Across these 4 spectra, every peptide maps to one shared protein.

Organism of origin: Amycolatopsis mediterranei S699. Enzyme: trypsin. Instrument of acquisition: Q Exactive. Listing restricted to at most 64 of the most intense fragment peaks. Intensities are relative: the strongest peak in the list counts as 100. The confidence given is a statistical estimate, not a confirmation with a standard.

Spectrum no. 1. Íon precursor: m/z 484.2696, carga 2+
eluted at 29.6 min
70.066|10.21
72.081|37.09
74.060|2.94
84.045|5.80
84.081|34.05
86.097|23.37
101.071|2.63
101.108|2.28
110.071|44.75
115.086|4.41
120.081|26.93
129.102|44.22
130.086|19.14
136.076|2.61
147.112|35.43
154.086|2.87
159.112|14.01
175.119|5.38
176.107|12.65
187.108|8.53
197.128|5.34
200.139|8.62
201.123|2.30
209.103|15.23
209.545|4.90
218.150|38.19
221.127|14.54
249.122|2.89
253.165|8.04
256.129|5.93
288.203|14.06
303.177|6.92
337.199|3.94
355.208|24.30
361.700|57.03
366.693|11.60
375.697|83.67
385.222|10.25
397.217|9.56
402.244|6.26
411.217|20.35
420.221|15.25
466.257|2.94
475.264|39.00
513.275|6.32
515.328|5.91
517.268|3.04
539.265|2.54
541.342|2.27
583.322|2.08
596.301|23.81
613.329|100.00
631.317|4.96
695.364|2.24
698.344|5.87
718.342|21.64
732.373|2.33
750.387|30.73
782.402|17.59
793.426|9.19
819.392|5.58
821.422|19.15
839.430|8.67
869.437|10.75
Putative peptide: IRDLDHAK
Posterior probability: 0.99
Explained peaks:
70.066|10.21 [unassigned]
72.081|37.09 [unassigned]
74.060|2.94 [unassigned]
84.045|5.80 [unassigned]
84.081|34.05 [imm K-NH3]
86.097|23.37 [imm L/I]
101.071|2.63 [unassigned]
101.108|2.28 [imm K]
110.071|44.75 [imm H]
115.086|4.41 [unassigned]
120.081|26.93 [unassigned]
129.102|44.22 [y1-H2O]
130.086|19.14 [y1-NH3]
136.076|2.61 [unassigned]
147.112|35.43 [y1]
154.086|2.87 [unassigned]
159.112|14.01 [unassigned]
175.119|5.38 [unassigned]
176.107|12.65 [unassigned]
187.108|8.53 [unassigned]
197.128|5.34 [unassigned]
200.139|8.62 [y2-H2O]
201.123|2.30 [y2-NH3]
209.103|15.23 [internal HA]
209.545|4.90 [unassigned]
218.150|38.19 [y2]
221.127|14.54 [unassigned]
249.122|2.89 [unassigned]
253.165|8.04 [b2-NH3]
256.129|5.93 [unassigned]
288.203|14.06 [unassigned]
303.177|6.92 [unassigned]
337.199|3.94 [y3-H2O]
355.208|24.30 [y3]
361.700|57.03 [unassigned]
366.693|11.60 [b6-H2O(2+)]
375.697|83.67 [b6(2+)]
385.222|10.25 [b3]
397.217|9.56 [unassigned]
402.244|6.26 [unassigned]
411.217|20.35 [b7(2+)]
420.221|15.25 [unassigned]
466.257|2.94 [unassigned]
475.264|39.00 [parent-H2O(2+)]
513.275|6.32 [unassigned]
515.328|5.91 [unassigned]
517.268|3.04 [unassigned]
539.265|2.54 [unassigned]
541.342|2.27 [unassigned]
583.322|2.08 [y5]
596.301|23.81 [b5-NH3]
613.329|100.00 [b5]
631.317|4.96 [unassigned]
695.364|2.24 [unassigned]
698.344|5.87 [y6]
718.342|21.64 [unassigned]
732.373|2.33 [b6-H2O]
750.387|30.73 [b6]
782.402|17.59 [unassigned]
793.426|9.19 [a7]
819.392|5.58 [unassigned]
821.422|19.15 [b7]
839.430|8.67 [unassigned]
869.437|10.75 [unassigned]

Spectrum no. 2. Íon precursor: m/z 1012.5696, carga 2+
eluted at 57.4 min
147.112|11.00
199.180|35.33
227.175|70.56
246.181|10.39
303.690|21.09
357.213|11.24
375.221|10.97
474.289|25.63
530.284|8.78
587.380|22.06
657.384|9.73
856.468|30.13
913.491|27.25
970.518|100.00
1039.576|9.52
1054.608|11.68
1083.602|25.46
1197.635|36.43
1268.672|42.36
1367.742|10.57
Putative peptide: IILTTDVANLGGPGDIVEVK
Posterior probability: 0.99
Explained peaks:
147.112|11.00 [y1]
199.180|35.33 [a2]
227.175|70.56 [b2]
246.181|10.39 [y2]
303.690|21.09 [unassigned]
357.213|11.24 [y3-H2O]
375.221|10.97 [y3]
474.289|25.63 [y4]
530.284|8.78 [unassigned]
587.380|22.06 [y5]
657.384|9.73 [b6]
856.468|30.13 [y8]
913.491|27.25 [y9]
970.518|100.00 [y10]
1039.576|9.52 [unassigned]
1054.608|11.68 [b10]
1083.602|25.46 [y11]
1197.635|36.43 [y12]
1268.672|42.36 [y13]
1367.742|10.57 [y14]

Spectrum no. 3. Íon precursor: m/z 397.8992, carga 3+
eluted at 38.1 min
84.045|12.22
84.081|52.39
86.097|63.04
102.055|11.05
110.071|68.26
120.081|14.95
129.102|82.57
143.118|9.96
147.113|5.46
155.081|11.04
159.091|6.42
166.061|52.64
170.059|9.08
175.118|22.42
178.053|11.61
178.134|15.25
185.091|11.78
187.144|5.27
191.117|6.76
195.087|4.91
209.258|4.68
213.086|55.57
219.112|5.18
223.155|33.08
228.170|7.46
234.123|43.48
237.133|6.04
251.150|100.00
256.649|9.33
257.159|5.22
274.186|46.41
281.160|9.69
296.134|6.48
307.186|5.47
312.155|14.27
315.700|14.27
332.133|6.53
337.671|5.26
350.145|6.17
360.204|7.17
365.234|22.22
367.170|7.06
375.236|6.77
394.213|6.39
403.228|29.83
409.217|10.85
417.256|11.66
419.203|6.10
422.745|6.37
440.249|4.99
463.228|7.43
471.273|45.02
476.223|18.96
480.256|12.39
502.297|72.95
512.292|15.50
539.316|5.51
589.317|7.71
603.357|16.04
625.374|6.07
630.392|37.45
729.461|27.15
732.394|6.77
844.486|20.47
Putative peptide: LHPDVKVEVR
Posterior probability: 0.99
Explained peaks:
84.045|12.22 [imm E-H2O]
84.081|52.39 [imm K-NH3]
86.097|63.04 [imm L/I]
102.055|11.05 [imm E]
110.071|68.26 [imm H]
120.081|14.95 [unassigned]
129.102|82.57 [unassigned]
143.118|9.96 [unassigned]
147.113|5.46 [unassigned]
155.081|11.04 [unassigned]
159.091|6.42 [unassigned]
166.061|52.64 [unassigned]
170.059|9.08 [unassigned]
175.118|22.42 [y1]
178.053|11.61 [unassigned]
178.134|15.25 [unassigned]
185.091|11.78 [internal PD-CO]
187.144|5.27 [unassigned]
191.117|6.76 [unassigned]
195.087|4.91 [unassigned]
209.258|4.68 [unassigned]
213.086|55.57 [internal PD]
219.112|5.18 [unassigned]
223.155|33.08 [a2]
228.170|7.46 [internal VK]
234.123|43.48 [unassigned]
237.133|6.04 [unassigned]
251.150|100.00 [b2]
256.649|9.33 [unassigned]
257.159|5.22 [y2-NH3]
274.186|46.41 [y2]
281.160|9.69 [unassigned]
296.134|6.48 [unassigned]
307.186|5.47 [y5-NH3(2+)]
312.155|14.27 [internal PDV]
315.700|14.27 [y5(2+)]
332.133|6.53 [unassigned]
337.671|5.26 [unassigned]
350.145|6.17 [internal HPD]
360.204|7.17 [y9(3+)]
365.234|22.22 [y6(2+)]
367.170|7.06 [unassigned]
375.236|6.77 [unassigned]
394.213|6.39 [unassigned]
403.228|29.83 [y3]
409.217|10.85 [unassigned]
417.256|11.66 [unassigned]
419.203|6.10 [unassigned]
422.745|6.37 [y7(2+)]
440.249|4.99 [internal PDVK]
463.228|7.43 [b4]
471.273|45.02 [y8(2+)]
476.223|18.96 [unassigned]
480.256|12.39 [unassigned]
502.297|72.95 [y4]
512.292|15.50 [unassigned]
539.316|5.51 [internal PDVKV]
589.317|7.71 [unassigned]
603.357|16.04 [unassigned]
625.374|6.07 [unassigned]
630.392|37.45 [y5]
729.461|27.15 [y6]
732.394|6.77 [unassigned]
844.486|20.47 [y7]

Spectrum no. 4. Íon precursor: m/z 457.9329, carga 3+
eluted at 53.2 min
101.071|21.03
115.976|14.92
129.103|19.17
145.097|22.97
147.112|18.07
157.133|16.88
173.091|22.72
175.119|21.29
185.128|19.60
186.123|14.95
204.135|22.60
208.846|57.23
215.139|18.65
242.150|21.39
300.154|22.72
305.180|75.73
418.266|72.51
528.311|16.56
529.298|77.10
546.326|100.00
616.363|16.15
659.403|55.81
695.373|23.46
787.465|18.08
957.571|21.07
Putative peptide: ATLEGLGAIQLTGK
Posterior probability: 0.99
Explained peaks:
101.071|21.03 [imm Q]
115.976|14.92 [unassigned]
129.103|19.17 [y1-H2O]
145.097|22.97 [a2]
147.112|18.07 [y1]
157.133|16.88 [internal AI-CO]
173.091|22.72 [b2]
175.119|21.29 [unassigned]
185.128|19.60 [internal AI]
186.123|14.95 [y2-H2O]
204.135|22.60 [y2]
208.846|57.23 [unassigned]
215.139|18.65 [internal TL]
242.150|21.39 [internal IQ]
300.154|22.72 [internal LEG]
305.180|75.73 [y3]
418.266|72.51 [y4]
528.311|16.56 [y5-H2O]
529.298|77.10 [y5-NH3]
546.326|100.00 [y5]
616.363|16.15 [unassigned]
659.403|55.81 [y6]
695.373|23.46 [b8-H2O]
787.465|18.08 [y8]
957.571|21.07 [y10]

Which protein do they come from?
Large ribosomal subunit protein bL9 (rplI, A0A9R0P9W5).

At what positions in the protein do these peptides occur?
IILTTDVANLGGPGDIVEVK (4-23), IRDLDHAK (60-67), ATLEGLGAIQLTGK (71-84), LHPDVKVEVR (136-145).

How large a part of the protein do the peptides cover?
covered=52; length=154 residues; coverage=34%